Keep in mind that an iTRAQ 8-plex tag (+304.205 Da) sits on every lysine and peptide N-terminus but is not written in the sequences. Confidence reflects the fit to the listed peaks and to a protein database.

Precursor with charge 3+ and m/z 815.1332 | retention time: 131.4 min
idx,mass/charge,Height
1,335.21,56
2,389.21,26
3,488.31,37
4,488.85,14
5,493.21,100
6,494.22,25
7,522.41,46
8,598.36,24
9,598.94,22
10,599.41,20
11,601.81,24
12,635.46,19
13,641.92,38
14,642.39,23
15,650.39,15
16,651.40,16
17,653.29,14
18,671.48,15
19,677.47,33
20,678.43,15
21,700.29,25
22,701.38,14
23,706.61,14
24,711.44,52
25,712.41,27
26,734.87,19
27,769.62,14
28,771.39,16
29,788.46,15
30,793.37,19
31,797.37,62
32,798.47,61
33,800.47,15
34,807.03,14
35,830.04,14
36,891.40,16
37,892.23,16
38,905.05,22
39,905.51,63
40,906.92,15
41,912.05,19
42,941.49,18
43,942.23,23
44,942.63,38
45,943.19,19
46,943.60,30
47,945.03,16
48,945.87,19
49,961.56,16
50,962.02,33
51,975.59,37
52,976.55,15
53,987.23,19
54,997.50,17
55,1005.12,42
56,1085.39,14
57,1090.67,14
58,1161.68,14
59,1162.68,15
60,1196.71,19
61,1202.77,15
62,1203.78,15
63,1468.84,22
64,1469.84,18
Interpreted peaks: 488.31 = y(7)(2+), 522.41 = y(2), 635.46 = y(3), 641.92 = b(10)(2+), 677.47 = b(11)(2+), 706.61 = y(4), 734.87 = b(12)(2+), 800.47 = b(5), 905.05 = b(16)(2+), 942.63 = b(7), 962.02 = b(17)(2+), 975.59 = y(7), 976.55 = y(7) isotope, 1090.67 = y(8), 1161.68 = y(9), 1468.84 = b(12), 1469.84 = b(12) isotope
Putative peptide: LLGPDAAINLADPDGALAK, fairly confident, 90%
Molecular formula: C95[13C]14H183N27[15N]2O33 | Precursor mass error: -6.8 ppm | Bond coverage: 8 of 18 | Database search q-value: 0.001 | From protein: Dynactin subunit 2 (Dctn2, Q6AYH5) | Protein's organism: Rattus norvegicus | Stretches of unproven order: L1-D5, I8-L10, P13-G15, A18-K19

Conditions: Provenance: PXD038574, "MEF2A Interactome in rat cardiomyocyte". Species of origin: Rattus norvegicus. Anti-Flag magnetic bead IP, acidic elution, trypsin digestion, iTRAQ 6-plex labelling, pooled, C18 desalting and high-pH reversed-phase fractionation; nano-LC C18 on Orbitrap Fusion with SPS-MS3 quantification. Proteolysis: trypsin. Instrument and fragmentation method: Orbitrap Fusion, CID. Fragment m/z values are accurate only to about 0.5.